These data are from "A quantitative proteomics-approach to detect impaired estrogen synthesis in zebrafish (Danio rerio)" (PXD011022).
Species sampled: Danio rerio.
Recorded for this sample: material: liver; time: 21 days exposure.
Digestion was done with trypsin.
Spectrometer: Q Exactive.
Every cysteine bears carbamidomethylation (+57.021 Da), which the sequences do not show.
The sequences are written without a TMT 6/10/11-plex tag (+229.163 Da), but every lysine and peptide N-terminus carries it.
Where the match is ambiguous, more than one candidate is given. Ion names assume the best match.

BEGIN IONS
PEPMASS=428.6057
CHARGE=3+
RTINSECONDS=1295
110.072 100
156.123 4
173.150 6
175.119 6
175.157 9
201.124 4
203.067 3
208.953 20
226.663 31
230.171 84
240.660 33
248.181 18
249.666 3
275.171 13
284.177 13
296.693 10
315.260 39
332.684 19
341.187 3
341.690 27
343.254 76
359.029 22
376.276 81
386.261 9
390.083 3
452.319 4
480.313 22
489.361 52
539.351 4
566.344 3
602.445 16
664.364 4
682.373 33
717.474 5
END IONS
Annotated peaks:
376.276 y1
489.361 y2
602.445 y3
717.474 y4
343.254 b1
480.313 b2
240.660 b2 2+
284.177 b3 2+
682.373 b4
341.690 b4 2+
275.171 b3-H2O 2+
664.364 b4-H2O
332.684 b4-H2O 2+
315.260 a1
452.319 a2
539.351 a3
203.067 internal SD
110.072 imm H
230.171 cleaved tag
Plausible peptides: {"IHSDIIK": "low", "IHSDILK": "low"}
These differ only by I and L, which have the same mass.